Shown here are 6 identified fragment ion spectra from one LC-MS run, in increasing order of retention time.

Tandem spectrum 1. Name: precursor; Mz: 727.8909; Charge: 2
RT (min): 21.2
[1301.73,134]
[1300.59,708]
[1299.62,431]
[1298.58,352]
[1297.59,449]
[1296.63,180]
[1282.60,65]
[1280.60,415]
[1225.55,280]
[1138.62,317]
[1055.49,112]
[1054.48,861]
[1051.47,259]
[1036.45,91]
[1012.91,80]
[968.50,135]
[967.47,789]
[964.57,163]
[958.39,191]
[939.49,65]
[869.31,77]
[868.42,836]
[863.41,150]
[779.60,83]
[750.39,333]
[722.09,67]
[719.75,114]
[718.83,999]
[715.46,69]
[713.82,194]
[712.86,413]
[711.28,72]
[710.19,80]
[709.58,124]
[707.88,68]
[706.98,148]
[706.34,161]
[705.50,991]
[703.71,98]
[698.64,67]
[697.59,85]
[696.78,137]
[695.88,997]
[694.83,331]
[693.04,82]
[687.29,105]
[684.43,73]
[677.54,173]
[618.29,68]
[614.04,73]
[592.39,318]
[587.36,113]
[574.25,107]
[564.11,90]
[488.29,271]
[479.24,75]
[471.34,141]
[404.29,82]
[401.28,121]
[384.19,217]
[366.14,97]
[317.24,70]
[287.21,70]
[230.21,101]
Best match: (tmt)-SSSTIYVSPER
Chance of being right: 0.99
Calculated monoisotopic mass: 1453.7616 Da
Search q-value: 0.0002
Marked peaks: y2-NH3 at 287.21 | b1 at 317.24 | y3-NH3 at 384.19 | y3 at 401.28 | b2 at 404.29 | y4-NH3 at 471.34 | y4 at 488.29 | b4-H2O at 574.25 | y5 at 587.36 | b4 at 592.39 | b5-H2O at 687.29 | b5 at 705.50 | b5 M+1 at 706.34 | p-H2O(2+) at 718.83 | y6 at 750.39 | y7 at 863.41 | b6 at 868.42 | b6 M+1 at 869.31 | a7 at 939.49 | y8 at 964.57 | b7 at 967.47 | b7 M+1 at 968.50 | b8-H2O at 1036.45 | y9 at 1051.47 | b8 at 1054.48 | b8 M+1 at 1055.49 | y10 at 1138.62 | b10 at 1280.60

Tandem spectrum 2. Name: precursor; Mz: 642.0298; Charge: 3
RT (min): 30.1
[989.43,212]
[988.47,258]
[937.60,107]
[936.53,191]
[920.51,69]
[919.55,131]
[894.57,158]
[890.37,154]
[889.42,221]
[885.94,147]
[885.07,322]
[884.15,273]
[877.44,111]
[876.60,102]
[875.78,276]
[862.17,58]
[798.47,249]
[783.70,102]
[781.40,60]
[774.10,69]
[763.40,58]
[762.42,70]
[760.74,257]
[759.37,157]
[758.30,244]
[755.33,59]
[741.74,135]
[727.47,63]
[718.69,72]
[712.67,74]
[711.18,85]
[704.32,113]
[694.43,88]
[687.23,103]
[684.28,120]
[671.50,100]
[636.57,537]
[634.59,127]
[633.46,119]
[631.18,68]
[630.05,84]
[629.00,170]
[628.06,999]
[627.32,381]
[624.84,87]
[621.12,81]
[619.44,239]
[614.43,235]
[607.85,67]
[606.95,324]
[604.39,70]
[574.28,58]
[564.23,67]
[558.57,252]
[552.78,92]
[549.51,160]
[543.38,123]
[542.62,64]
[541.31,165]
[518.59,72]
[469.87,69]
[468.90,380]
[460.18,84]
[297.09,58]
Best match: (tmt)-EEQAAMVPQAVPLRR
Chance of being right: 0.99
Calculated monoisotopic mass: 1923.0563 Da
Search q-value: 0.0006
Marked peaks: a2 at 460.18 | y8(2+) at 468.90 | y4 at 541.31 | b8(2+) at 543.38 | b9(2+) at 606.95 | y11(2+) at 619.44 | b4 at 687.23 | y6-NH3 at 694.43 | b5 at 758.30 | y14(2+) at 783.70 | b14(2+) at 875.78 | b6 at 889.42 | b6 M+1 at 890.37 | y8-NH3 at 919.55 | y8-NH3 M+1 at 920.51 | y8 at 936.53 | y8 M+1 at 937.60 | b7 at 988.47

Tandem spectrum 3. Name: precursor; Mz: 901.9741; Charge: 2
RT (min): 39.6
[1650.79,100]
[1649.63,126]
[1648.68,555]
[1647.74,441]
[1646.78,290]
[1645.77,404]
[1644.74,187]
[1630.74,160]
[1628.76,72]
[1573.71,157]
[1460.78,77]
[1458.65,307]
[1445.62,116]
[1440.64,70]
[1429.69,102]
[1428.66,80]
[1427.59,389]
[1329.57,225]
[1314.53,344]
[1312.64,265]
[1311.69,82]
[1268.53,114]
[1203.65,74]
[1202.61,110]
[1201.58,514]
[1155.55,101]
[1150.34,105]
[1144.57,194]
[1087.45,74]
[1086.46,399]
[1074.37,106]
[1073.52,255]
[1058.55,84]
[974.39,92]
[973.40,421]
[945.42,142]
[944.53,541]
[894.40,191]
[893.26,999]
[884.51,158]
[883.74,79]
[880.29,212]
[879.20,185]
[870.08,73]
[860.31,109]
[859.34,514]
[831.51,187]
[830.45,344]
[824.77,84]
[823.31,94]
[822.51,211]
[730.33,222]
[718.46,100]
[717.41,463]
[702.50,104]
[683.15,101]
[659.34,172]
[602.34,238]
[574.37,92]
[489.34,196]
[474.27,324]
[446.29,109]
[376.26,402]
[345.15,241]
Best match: (tmt)-DEQGAENLC(nem)IK(tmt)
Chance of being right: 0.99
Calculated monoisotopic mass: 1801.9286 Da
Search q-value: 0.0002
Marked peaks: b1 at 345.15 | y1 at 376.26 | a2 at 446.29 | b2 at 474.27 | y2 at 489.34 | a3 at 574.37 | b3 at 602.34 | b4 at 659.34 | y3 at 717.41 | y3 M+1 at 718.46 | b5 at 730.33 | y4 at 830.45 | y4 M+1 at 831.51 | b6 at 859.34 | b6 M+1 at 860.31 | p-H2O(2+) at 893.26 | y5 at 944.53 | y5 M+1 at 945.42 | b7 at 973.40 | b7 M+1 at 974.39 | y6 at 1073.52 | y6 M+1 at 1074.37 | b8 at 1086.46 | b8 M+1 at 1087.45 | y7 at 1144.57 | y8 at 1201.58 | y8 M+1 at 1202.61 | y9-H2O at 1311.69 | y9-NH3 at 1312.64 | b9 at 1314.53 | y9 at 1329.57 | b10 at 1427.59 | b10 M+1 at 1428.66 | y10-H2O at 1440.64 | y10 at 1458.65

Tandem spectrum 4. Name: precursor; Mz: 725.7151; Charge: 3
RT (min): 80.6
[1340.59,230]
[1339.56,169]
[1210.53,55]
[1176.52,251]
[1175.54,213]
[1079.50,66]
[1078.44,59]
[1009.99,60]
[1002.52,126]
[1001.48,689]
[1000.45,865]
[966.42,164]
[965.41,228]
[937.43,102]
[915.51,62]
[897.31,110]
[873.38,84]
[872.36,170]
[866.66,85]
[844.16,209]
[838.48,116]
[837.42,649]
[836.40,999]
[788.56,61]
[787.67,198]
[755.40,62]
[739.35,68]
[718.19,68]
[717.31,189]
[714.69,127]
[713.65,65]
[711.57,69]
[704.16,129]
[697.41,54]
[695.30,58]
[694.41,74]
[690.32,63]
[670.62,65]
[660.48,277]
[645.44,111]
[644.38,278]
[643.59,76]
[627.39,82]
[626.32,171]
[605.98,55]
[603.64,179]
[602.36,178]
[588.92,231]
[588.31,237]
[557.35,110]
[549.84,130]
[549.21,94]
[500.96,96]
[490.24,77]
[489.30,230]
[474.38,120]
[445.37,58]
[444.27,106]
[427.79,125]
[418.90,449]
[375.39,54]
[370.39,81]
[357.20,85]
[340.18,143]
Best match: (tmt)-VDLSC(nem)QPLEPHLWQR
Chance of being right: 0.99
Calculated monoisotopic mass: 2174.1145 Da
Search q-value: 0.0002
Marked peaks: y5(2+) at 370.39 | y6(2+) at 418.90 | b2 at 444.27 | y7-H2O(2+) at 474.38 | y3 at 489.30 | y3 M+1 at 490.24 | b7(2+) at 549.21 | b3 at 557.35 | y9(2+) at 588.31 | y4 at 602.36 | b8(2+) at 605.98 | b4-H2O at 626.32 | b4-H2O M+1 at 627.39 | b4 at 644.38 | b4 M+1 at 645.44 | y5 at 739.35 | b11(2+) at 787.67 | y6 at 836.40 | y6 M+1 at 837.42 | b12(2+) at 844.16 | y13(2+) at 866.66 | b5 at 872.36 | b5 M+1 at 873.38 | b13(2+) at 937.43 | y7 at 965.41 | y7 M+1 at 966.42 | b6 at 1000.45 | b6 M+1 at 1001.48 | y8 at 1078.44 | b7-H2O at 1079.50 | y9 at 1175.54 | b8 at 1210.53 | b9 at 1339.56

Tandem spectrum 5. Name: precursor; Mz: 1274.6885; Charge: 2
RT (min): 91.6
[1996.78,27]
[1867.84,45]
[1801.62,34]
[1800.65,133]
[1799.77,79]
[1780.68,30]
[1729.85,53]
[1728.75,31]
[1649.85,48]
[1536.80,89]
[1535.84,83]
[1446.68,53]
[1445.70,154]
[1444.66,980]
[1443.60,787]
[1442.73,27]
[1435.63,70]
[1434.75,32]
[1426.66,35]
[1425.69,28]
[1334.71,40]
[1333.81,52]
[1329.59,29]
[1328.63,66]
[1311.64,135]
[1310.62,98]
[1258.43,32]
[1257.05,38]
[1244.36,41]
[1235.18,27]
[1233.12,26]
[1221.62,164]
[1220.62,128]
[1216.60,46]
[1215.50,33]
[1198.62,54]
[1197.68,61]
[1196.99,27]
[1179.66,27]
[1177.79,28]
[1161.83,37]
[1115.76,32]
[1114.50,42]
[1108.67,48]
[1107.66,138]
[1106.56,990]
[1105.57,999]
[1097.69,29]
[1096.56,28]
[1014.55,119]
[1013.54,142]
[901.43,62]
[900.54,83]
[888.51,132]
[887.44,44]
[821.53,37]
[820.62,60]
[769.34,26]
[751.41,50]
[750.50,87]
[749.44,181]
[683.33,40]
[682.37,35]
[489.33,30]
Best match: (tmt)-HSVESMITTLDPGMAPYIK(tmt)
Chance of being right: 0.99
Calculated monoisotopic mass: 2547.3483 Da
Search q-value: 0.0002
Marked peaks: y2 at 489.33 | b4 at 682.37 | y4 at 749.44 | y4 M+1 at 750.50 | b5 at 769.34 | y5 at 820.62 | y5 M+1 at 821.53 | b6 or b15(2+) at 900.54 | b7 at 1013.54 | b8-H2O at 1096.56 | y8 at 1105.57 | b8 at 1114.50 | b9-H2O at 1197.68 | b9-H2O M+1 at 1198.62 | b9 at 1215.50 | y9 at 1220.62 | b10-H2O at 1310.62 | b10-NH3 at 1311.64 | b10 at 1328.63 | b10 M+1 at 1329.59 | y10 at 1333.81 | y10 M+1 at 1334.71 | b11-H2O at 1425.69 | b11-NH3 at 1426.66 | y11 at 1434.75 | b11 at 1443.60 | y12 at 1535.84 | y12 M+1 at 1536.80 | b14 at 1728.75 | b15 at 1799.77

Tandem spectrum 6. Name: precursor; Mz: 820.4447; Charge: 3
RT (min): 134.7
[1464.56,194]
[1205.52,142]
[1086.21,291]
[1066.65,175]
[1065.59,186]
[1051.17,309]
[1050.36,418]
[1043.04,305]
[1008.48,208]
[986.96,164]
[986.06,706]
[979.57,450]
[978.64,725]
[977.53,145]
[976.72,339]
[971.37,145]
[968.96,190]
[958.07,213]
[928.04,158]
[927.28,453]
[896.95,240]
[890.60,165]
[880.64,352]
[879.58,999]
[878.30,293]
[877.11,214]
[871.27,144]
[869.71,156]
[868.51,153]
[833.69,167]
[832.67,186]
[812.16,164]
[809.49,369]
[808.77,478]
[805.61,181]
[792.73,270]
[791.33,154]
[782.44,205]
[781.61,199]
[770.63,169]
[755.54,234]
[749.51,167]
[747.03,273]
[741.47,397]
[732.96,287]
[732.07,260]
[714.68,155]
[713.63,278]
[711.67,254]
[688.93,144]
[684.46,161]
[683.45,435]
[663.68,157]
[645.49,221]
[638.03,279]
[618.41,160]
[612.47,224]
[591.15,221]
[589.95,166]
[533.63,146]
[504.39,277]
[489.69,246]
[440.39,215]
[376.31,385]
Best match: (tmt)-VLQLPVVSGTC(nem)EC(nem)FQK(tmt)
Chance of being right: 0.99
Calculated monoisotopic mass: 2458.3006 Da
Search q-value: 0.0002
Marked peaks: y1 at 376.31 | y4(2+) or b6(2+) at 440.39 | y2 at 504.39 | b8(2+) at 533.63 | b10(2+) at 612.47 | b4 at 683.45 | b4 M+1 at 684.46 | y8-H2O(2+) at 688.93 | y9(2+) at 741.47 | y10(2+) or b12(2+) at 791.33 | b6 or y4 at 879.58 | b7 or b14(2+) at 978.64 | y5 at 1008.48

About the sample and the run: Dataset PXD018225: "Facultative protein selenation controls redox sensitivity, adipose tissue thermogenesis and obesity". The sample originates from Mus musculus. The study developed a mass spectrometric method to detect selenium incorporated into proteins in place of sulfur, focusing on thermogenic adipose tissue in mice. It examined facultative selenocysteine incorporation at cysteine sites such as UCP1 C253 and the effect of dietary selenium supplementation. Protein cleavage by trypsin. Tandem mass spectra were obtained on LTQ Orbitrap Velos by means of CID fragmentation. Fragment m/z values are accurate only to about 0.5.